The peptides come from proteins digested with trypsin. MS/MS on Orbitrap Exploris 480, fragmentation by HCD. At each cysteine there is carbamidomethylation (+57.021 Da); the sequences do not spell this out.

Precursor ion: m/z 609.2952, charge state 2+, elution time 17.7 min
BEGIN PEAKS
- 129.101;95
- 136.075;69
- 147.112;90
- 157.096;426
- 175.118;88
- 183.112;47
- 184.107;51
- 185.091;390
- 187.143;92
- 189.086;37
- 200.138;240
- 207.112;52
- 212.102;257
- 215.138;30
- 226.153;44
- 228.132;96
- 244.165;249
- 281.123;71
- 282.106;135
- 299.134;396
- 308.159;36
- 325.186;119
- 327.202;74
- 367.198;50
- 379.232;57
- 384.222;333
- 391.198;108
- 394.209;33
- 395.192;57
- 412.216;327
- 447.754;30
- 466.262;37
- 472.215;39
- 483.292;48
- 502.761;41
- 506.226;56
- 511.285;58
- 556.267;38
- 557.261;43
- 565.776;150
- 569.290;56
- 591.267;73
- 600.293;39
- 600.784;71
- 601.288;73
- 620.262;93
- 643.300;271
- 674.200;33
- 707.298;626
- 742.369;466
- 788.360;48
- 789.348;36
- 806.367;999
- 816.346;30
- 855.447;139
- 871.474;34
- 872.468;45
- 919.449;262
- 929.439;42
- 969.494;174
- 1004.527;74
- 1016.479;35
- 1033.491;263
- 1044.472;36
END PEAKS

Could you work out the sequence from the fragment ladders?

The precursor's neutral mass is 1216.576 Da, given m/z 609.2952 and charge 2+.

In the y series, reading runs from the C-terminus and begins at water plus a proton (19.018):
y1 147.112: +128.094 = K
y2 244.165: +97.053 = P
y3 391.198: +147.033 = M(+15.99)
y4 506.226: +115.028 = D
y5 620.262: +114.036 = N
y6 707.298: +87.036 = S
y7 806.367: +99.069 = V
y8 919.449: +113.082 = L/I
y9 1033.491: +114.042 = N
The gap from the last y ion to the whole peptide (MH+) is 184.09, which corresponds to a gap that may be P + S (this step gives no order)

b series from the N-terminal end, starting value H+ (1.007):
b2 185.091: +184.084 = a gap that may be P + S (this step gives no order)
b3 299.134: +114.043 = N
b4 412.216: +113.082 = L/I
b5 511.285: +99.069 = V

These steps get as far as [gap 184.084]NLVSNDM(ox)PK, leaving the gaps open. Leu and Ile weigh the same, so both are written L.

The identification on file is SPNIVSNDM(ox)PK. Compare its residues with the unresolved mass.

184.084: SP, 184.085 by calculation
Total: 1216.576 Da calculated, 1216.576 Da from the precursor.

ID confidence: very strong
Annotated peaks: y1-H2O 129.101, y1 147.112, a2 157.096, internal PN-CO 184.107, b2 185.091, internal NI-CO 200.138, internal PN 212.102, y2-H2O 226.153, internal NI 228.132, y2 244.165, b3-H2O 281.123, b3-NH3 282.106, b3 299.134, internal PNI 325.186, y3-CH4SO 327.202, a4 384.222, y3 391.198, b4-H2O 394.209, b4-NH3 395.192, b4 412.216, a5 483.292, y4 506.226, b5 511.285, y5-CH4SO 556.267, y10-NH3 2+ 557.261, y10 2+ 565.776, precursor-NH3 2+ 600.784, precursor-NH3 2+ iso1 601.288, y5 620.262, y6-CH4SO 643.300, y6 707.298, y7-CH4SO 742.369, y7-H2O 788.360, y7 806.367, y8-CH4SO 855.447, y8 919.449, y9-CH4SO 969.494, y9 1033.491